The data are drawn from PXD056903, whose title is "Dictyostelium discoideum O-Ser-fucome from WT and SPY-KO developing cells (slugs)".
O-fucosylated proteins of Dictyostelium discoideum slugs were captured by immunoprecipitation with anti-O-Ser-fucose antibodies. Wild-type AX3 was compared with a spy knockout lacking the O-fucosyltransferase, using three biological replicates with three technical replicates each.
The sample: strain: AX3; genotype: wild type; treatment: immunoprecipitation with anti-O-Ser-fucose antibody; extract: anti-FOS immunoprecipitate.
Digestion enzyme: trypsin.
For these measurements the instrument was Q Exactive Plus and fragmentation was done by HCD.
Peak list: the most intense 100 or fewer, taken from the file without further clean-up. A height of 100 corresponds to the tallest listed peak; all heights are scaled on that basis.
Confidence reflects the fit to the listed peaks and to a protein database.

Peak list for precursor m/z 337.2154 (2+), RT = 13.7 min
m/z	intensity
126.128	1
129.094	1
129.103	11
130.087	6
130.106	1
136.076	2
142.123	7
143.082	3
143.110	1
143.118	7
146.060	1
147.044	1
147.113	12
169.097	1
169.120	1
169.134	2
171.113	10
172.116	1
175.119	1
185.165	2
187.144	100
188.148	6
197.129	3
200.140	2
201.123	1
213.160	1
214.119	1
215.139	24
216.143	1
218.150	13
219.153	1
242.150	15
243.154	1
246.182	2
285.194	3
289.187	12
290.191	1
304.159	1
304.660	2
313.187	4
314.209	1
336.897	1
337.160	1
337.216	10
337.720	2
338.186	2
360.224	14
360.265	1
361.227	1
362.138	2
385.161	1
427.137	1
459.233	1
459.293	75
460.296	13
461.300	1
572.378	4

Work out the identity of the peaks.
147.113 y1 +K, 218.150 y2 +A, 289.187 y3 +A, 360.224 y4 +A, 459.293 y5 +V, 572.378 y6 +I, 215.139 b2 +TI, 314.209 b3 +V, 129.103 y1-H2O, 130.087 y1-NH3, 200.140 y2-H2O, 201.123 y2-NH3, 197.129 b2-H2O, 187.144 a2, 337.216 prec²⁺, 143.082 internal AA, 143.118 internal VA-CO, 171.113 internal VA, 185.165 internal IV-CO, 213.160 internal IV, 214.119 internal AAA, 242.150 internal VAA, 313.187 internal VAAA, 130.106 y1-H2O iso1, 172.116 internal VA iso1, 188.148 a2 iso1, 216.143 b2 iso1, 219.153 y2 iso1, 243.154 internal VAA iso1, 290.191 y3 iso1, 337.720 prec²⁺ iso1, 361.227 y4 iso1, 460.296 y5 iso1, 461.300 y5 iso2

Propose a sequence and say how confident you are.
TIVAAAK
Confidence in the match: 0.99

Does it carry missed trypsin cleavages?
It has none.

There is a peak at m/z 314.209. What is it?
The ion b3 gives the peak at m/z 314.209; it corresponds to the first 3 residues (TIV), charge 1+.